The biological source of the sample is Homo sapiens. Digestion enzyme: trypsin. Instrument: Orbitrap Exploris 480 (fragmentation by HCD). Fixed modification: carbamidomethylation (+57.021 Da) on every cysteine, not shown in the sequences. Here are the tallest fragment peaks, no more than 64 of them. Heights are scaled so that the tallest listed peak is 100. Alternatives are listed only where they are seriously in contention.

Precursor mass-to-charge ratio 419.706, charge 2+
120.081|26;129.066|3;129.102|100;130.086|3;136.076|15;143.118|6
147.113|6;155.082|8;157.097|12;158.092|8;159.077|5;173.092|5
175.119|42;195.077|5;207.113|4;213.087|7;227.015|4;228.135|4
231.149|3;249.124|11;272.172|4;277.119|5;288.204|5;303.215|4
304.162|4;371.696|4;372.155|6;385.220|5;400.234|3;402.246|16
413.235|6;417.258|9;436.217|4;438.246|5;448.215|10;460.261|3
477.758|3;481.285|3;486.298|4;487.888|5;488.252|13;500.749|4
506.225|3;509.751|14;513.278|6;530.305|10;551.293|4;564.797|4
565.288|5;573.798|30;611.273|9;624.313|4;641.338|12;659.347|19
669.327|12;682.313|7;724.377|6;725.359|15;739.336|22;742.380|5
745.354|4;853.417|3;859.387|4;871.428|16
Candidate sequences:
1) VGAYGSER (confidence 98%)
Chemical formula: C35H55N11O13; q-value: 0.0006; From protein: Tuftelin-interacting protein 11 (TFIP11, Q9UBB9); Position in protein: 190-197; Protein's organism: Homo sapiens; Observed mass: 837.397 Da
Peaks accounted for: 129.102 -> a(2); 136.076 -> imm Y; 157.097 -> b(2); 158.092 -> y(1)-NH3; 175.119 -> y(1); 228.135 -> b(3); 304.162 -> y(2); 448.215 -> b(5); 611.273 -> y(5); 682.313 -> y(6); 739.336 -> y(7)